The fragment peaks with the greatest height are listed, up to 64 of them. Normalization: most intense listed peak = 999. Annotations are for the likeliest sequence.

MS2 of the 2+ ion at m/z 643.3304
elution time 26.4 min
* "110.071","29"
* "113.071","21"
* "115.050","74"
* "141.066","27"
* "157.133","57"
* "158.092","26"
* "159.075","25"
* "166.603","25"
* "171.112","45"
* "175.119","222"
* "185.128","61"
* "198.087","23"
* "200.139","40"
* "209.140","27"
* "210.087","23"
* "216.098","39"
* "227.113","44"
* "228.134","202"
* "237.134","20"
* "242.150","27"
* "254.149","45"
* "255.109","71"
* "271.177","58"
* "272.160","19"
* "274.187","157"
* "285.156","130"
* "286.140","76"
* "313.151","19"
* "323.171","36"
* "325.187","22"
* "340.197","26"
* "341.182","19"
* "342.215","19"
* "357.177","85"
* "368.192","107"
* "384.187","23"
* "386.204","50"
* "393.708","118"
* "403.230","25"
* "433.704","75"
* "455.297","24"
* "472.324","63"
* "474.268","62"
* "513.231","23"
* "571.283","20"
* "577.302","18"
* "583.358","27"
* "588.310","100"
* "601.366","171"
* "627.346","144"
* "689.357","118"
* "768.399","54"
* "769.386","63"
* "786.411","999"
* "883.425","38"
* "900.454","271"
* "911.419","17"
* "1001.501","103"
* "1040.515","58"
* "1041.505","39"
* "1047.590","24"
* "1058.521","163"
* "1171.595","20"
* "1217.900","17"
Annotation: 115.050 b1, 141.066 int GT-H2O, 158.092 y1-NH3, 159.075 int GT, 171.112 int LG, 175.119 y1, 198.087 int TN-H2O, 200.139 a2, 216.098 int TN, 228.134 b2, 254.149 int LGT-H2O, 272.160 int LGT, 274.187 y2, 285.156 b3, 313.151 int TNP, 368.192 b4-H2O, 384.187 int PTNA, 386.204 b4, 393.708 y7(2+), 403.230 y3, 474.268 y4, 513.231 int PTNAE, 571.283 y5-NH3, 577.302 y11-H2O(2+), 588.310 y5, 689.357 y6, 768.399 y7-H2O, 769.386 y7-NH3, 786.411 y7, 883.425 b9, 900.454 y8, 1001.501 y9, 1040.515 y10-H2O, 1041.505 y10-NH3, 1058.521 y10
Rank 1: [Carbamyl]-ALGTNPTNAEVR
Estimated probability: 99%
Molecular formula: C52H88N18O20 | Calculated mass: 1284.6422 Da | Precursor mass error: +3.1 ppm | Explained intensity: 73% | Order not shown by the fragments: none

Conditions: The biological source of the sample is Homo sapiens. Proteins were digested with trypsin. Spectra were acquired by HCD fragmentation.